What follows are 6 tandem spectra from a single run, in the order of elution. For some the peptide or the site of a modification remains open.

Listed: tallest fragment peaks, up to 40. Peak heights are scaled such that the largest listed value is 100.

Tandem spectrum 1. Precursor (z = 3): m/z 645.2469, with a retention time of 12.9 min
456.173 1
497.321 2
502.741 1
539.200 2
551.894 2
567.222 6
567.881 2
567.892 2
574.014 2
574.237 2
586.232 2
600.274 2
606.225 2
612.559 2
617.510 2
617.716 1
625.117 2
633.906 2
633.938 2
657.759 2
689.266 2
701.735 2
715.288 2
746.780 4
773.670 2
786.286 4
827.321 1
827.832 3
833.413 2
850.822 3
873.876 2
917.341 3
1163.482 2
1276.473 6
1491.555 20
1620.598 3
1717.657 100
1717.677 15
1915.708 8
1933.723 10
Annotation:
1276.473 → y10
689.266 → y11++
1491.555 → y12
1620.598 → y13
1717.657 → y14
850.822 → y14-NH3++
539.200 → b5-H2O
1933.723 → precursor
456.173 → DPEN internal
Matches:
1) TDPENTDY[+79.9663]TM[+15.9949]EHGATR, probability 85%
Mods: phosphorylation on Y8 and oxidation on M10
Taxon: Homo sapiens
Precursor neutral mass: 1932.719 Da

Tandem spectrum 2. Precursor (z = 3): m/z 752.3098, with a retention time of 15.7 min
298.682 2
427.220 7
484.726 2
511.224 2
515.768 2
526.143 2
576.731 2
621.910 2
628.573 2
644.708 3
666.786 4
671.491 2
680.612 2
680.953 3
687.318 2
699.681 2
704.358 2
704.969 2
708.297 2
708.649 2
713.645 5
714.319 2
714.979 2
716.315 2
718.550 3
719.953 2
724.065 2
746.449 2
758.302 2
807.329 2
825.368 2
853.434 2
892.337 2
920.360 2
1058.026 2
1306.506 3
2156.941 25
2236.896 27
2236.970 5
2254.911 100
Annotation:
853.434 → y8
427.220 → y8++
666.786 → y12++
825.368 → b8-H3PO4
758.302 → b14-H3PO4++
2254.911 → precursor
Matches:
1) ESLSTHTS[+79.9663]PSQS[+79.9663]PNSVHGSR, probability 20%
2) ES[+79.9663]LSTHTSPSQS[+79.9663]PNSVHGSR, probability 10%
3) ESLS[+79.9663]THTSPSQS[+79.9663]PNSVHGSR, probability 10%
These differ only in where the modification sits.
Precursor neutral mass: 2253.908 Da

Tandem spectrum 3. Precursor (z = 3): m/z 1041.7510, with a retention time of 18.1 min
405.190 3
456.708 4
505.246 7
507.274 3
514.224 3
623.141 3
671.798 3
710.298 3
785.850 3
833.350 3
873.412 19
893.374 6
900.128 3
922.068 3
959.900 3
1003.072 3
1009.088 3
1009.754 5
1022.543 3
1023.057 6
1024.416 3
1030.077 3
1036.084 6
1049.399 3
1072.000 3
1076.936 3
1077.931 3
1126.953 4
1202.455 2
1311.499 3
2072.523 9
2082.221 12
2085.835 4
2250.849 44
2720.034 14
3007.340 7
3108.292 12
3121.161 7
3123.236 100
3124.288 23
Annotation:
505.246 → y4
893.374 → y8
514.224 → b11++
2720.034 → b28
2085.835 → y21-H3PO4
785.850 → b17-H2O++
959.900 → b21-H3PO4++
1009.088 → precursor-H3PO4+++
1036.084 → precursor-NH3+++
3123.236 → precursor
Matches:
1) HSSNSSSGPVSSSSATQSS[+79.9663]SSDVDSDATPC[+57.0215]K, probability 5%
2) HSSNSSSGPVSSSSATQSSSS[+79.9663]DVDSDATPC[+57.0215]K, probability 5%
3) HSSNSSSGPVSSSSATQS[+79.9663]SSSDVDSDATPC[+57.0215]K, probability 5%
4) HSSNSSSGPVSSSS[+79.9663]ATQSSSSDVDSDATPC[+57.0215]K, probability 5%
These differ only in where the modification sits.
Precursor neutral mass: 3122.231 Da

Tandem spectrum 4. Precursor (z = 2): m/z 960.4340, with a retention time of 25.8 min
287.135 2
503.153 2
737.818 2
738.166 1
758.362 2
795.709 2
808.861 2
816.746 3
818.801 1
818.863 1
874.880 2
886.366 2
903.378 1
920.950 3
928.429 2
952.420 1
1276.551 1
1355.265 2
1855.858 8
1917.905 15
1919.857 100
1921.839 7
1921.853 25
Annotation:
886.366 → y7
1276.551 → y10
287.135 → b3
758.362 → b7
808.861 → y13-NH3++
928.429 → precursor-CH4SO++
1919.857 → precursor
Matches:
1) TGQPM[+15.9949]INLYTDRET[+79.9663]GK, probability 40%
2) TGQPM[+15.9949]INLYT[+79.9663]DRETGK, probability 40%
3) TGQPM[+15.9949]INLY[+79.9663]TDRETGK, probability 10%
These differ only in where the modification sits.
Taxon: Homo sapiens
Precursor neutral mass: 1918.853 Da

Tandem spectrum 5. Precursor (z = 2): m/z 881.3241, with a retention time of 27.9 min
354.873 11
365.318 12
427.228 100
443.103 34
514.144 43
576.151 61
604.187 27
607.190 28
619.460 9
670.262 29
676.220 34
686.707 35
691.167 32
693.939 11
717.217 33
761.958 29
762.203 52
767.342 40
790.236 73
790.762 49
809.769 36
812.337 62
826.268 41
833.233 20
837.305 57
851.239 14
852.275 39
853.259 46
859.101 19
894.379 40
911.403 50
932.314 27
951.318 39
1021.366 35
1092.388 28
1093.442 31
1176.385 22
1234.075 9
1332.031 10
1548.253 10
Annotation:
851.239 → y8
1021.366 → y10
1092.388 → y11
427.228 → b4
670.262 → b5
812.337 → b7
911.403 → b8
833.233 → y8-H2O
932.314 → y9-H2O
894.379 → b8-NH3
Matches:
1) NQAIY[+79.9663]AAVDDDDDDAA, probability 90%
Mods: phosphorylation on Y5
Taxon: Homo sapiens
Precursor neutral mass: 1760.634 Da

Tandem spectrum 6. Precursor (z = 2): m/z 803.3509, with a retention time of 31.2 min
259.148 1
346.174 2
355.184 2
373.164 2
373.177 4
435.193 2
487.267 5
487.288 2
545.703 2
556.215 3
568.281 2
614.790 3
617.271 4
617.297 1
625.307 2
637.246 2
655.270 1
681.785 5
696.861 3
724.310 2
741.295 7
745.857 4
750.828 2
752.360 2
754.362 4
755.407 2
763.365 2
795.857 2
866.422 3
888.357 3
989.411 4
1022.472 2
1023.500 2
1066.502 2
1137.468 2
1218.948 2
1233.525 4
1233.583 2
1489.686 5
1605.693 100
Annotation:
487.267 → y5
741.295 → y7
888.357 → y8
989.411 → y9
1233.525 → y11
617.271 → y11++
681.785 → y12++
373.177 → b3
617.297 → b5
637.246 → y6-NH3
568.281 → y11-H3PO4++
696.861 → y13-H3PO4++
754.362 → precursor-H3PO4++
1605.693 → precursor
346.174 → PFT internal
Matches:
1) DKEPFTFSS[+79.9663]PASGR, probability 75%
2) DKEPFTFS[+79.9663]SPASGR, probability 20%
These differ only in where the modification sits.
Taxon: Homo sapiens
Precursor neutral mass: 1604.687 Da

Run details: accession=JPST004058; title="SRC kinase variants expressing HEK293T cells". The specimen is from Homo sapiens. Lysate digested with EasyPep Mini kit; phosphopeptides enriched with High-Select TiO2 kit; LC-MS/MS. Proteins were subjected to digestion with trypsin.